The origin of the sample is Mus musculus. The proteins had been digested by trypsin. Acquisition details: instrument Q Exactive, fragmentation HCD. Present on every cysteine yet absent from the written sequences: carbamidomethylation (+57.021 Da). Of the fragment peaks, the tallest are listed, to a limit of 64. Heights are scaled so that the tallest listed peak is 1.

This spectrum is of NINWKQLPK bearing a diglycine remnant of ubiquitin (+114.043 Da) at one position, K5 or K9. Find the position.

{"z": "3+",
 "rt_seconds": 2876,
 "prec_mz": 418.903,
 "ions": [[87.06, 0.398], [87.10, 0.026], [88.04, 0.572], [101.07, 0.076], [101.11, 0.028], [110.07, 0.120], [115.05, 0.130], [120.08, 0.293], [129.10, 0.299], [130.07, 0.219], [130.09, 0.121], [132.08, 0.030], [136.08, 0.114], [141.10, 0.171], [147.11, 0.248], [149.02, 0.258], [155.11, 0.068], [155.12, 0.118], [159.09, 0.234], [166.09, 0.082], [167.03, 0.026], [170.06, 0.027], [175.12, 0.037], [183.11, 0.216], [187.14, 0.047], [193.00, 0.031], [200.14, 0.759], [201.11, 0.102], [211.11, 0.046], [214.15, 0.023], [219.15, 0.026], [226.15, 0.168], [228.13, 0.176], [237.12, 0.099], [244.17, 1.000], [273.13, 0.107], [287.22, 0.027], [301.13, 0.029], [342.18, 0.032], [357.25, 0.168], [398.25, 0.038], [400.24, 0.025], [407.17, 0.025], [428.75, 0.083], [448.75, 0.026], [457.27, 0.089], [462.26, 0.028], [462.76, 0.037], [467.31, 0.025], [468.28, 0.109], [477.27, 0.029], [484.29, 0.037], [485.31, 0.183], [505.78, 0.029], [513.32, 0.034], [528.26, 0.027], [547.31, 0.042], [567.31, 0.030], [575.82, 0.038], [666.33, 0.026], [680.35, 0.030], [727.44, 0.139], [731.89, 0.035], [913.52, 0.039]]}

With the modification at K5, the peptide reads NINWK(gg)QLPK. Judged by y1 at 147.11, y2 at 244.17 and y4 at 485.31, the fit is to K5 and not to K9.

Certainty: 99%
Fragment matches: 147.11 y1; 244.17 y2; 357.25 y3; 485.31 y4; 727.44 y5; 913.52 y6; 457.27 y6(2+); 228.13 b2; 342.18 b3; 528.26 b4; 129.10 y1-H2O; 130.09 y1-NH3; 226.15 y2-H2O; 468.28 y4-NH3; 448.75 y6-NH3(2+); 505.78 y7-NH3(2+); 211.11 b2-NH3; 87.06 a1; 200.14 a2; 273.13 int NW-CO; 301.13 int NW; 484.29 int K(gg)QL; 101.07 imm(Q); 101.11 imm(K); 159.09 imm(W)